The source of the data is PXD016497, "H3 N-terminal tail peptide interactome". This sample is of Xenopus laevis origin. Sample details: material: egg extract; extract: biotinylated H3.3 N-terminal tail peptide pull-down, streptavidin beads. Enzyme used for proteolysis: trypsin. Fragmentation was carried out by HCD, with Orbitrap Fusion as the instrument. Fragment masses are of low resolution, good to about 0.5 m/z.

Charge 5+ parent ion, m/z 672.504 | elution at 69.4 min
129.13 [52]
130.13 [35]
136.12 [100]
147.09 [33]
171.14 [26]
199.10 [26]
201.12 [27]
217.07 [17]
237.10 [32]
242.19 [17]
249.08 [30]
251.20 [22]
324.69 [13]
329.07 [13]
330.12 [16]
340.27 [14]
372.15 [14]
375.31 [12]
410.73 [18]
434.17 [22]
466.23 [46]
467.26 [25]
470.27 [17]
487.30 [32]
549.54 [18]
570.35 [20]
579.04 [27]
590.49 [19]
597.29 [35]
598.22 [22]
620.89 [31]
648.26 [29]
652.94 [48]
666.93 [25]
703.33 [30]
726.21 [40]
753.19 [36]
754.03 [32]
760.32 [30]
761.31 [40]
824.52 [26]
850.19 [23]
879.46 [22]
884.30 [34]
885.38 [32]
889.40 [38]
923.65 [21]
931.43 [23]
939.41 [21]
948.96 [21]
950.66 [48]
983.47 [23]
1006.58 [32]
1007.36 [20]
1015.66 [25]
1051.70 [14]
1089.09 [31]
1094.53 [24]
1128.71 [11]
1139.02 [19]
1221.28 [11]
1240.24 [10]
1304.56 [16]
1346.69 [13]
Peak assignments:
y4: 466.23
y5: 597.29
y6: 760.32
y17²⁺: 1006.58
b3: 372.15
b4: 487.30
b8: 884.30
b9: 983.47
b12: 1346.69
b2-H2O: 217.07
Y immonium: 136.12
Call: SFHDPNGEVVTYISEAHEHDGYLYMGSFR via the M+1 peak
Certainty: long shot
Other contenders: none
Precursor neutral mass: 3357.484 Da (M+1 peak)